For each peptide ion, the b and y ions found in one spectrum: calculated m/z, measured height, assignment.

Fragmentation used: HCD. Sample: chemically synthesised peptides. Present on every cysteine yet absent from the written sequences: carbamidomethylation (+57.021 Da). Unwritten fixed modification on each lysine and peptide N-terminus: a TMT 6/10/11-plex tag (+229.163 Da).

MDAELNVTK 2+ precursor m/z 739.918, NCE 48
361.2107	27.0% <b1>
376.2757	30.0% <y1>
476.2376	100.0% <b2>
477.3234	19.0% <y2>
547.2748	26.0% <b3>
576.3918	5.0% <y3>
676.3173	47.0% <b4>
690.4348	4.0% <y4>
789.4014	10.0% <b5>
803.5188	2.0% <y5>
903.4443	11.0% <b6>

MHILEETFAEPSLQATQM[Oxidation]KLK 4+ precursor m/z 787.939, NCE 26
306.1805	3.0% <b3++>
362.7225	6.0% <b4++>
376.2757	7.0% <y1>
423.8125	1.0% <y3++>
427.2438	12.0% <b5++>
489.3598	3.0% <y2>
491.7651	17.0% <b6++>
497.3302	1.0% <y4++>
498.2696	4.0% <b2>
542.2889	34.0% <b7++>
561.3595	2.0% <y5++>
573.6795	32.0% <y11+++>
611.3537	8.0% <b3>
611.8833	6.0% <y6++>
615.8231	16.0% <b8++>
640.3727	1.0% <y13+++>
647.4019	13.0% <y7++>
651.3417	35.0% <b9++>
711.4312	14.0% <y8++>
715.8630	35.0% <b10++>
724.4377	9.0% <b4>
811.4892	7.0% <y10++>
853.4803	6.0% <b5>
860.0156	100.0% <y11++>
924.5369	16.0% <y12++>
960.0554	17.0% <y13++>
982.5229	6.0% <b6>
1033.5896	5.0% <y14++>
1083.5706	4.0% <b7>
1084.1135	2.0% <y15++>
1230.6390	3.0% <b8>
1301.6761	2.0% <b9>
1430.7188	5.0% <b10>

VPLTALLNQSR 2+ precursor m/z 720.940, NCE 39
175.1190	11.0% <y1>
262.1510	2.0% <y2>
329.2386	91.0% <b1>
390.2096	2.0% <y3>
426.2914	2.0% <b2>
504.2525	4.0% <y4>
539.3754	3.0% <b3>
556.8248	1.0% <y10++>
617.3365	6.0% <y5>
640.4232	4.0% <b4>
711.4603	11.0% <b5>
730.4206	4.0% <y6>
801.4577	6.0% <y7>
824.5443	8.0% <b6>
902.5054	11.0% <y8>
937.6284	3.0% <b7>
1015.5895	5.0% <y9>
1051.6713	2.0% <b8>
1112.6422	100.0% <y10>
1266.7620	2.0% <b10>